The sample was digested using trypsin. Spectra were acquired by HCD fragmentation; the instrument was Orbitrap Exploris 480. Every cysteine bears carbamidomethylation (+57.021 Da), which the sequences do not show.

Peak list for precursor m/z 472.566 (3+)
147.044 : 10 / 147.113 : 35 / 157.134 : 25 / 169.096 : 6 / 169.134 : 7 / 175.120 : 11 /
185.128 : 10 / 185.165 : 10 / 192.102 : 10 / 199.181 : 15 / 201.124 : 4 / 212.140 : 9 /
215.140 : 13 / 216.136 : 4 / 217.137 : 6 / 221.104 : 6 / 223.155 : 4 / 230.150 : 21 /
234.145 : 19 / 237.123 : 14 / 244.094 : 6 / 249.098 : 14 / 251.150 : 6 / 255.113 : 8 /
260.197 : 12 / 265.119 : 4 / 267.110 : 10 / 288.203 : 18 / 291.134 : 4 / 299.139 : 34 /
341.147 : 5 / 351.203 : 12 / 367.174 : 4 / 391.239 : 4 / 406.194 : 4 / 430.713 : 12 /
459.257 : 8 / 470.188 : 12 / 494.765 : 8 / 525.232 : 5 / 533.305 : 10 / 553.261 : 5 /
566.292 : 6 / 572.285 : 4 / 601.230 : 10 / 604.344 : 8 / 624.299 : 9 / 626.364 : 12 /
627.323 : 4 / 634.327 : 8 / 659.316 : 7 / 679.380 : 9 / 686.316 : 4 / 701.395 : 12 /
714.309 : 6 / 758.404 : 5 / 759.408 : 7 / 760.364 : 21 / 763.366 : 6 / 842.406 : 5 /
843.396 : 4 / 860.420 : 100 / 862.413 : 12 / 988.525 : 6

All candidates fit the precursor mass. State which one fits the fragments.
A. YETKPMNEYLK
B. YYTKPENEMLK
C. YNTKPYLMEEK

YYTKPENEMLK, candidate B. Per candidate, the matched b and y ions number 2 for A, 9 for B and 1 for C.

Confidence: near certain
Labelled peaks:
y7 860.420
y1 147.113
a2 299.139
y2 260.197
internal PENE 470.188
y7^2 430.713
internal PENEM 601.230
y8^2 494.765
y5 634.327
y8 988.525
y6 763.366
internal PEN 341.147
y7-18 842.406
y3 391.239
y7-17 843.396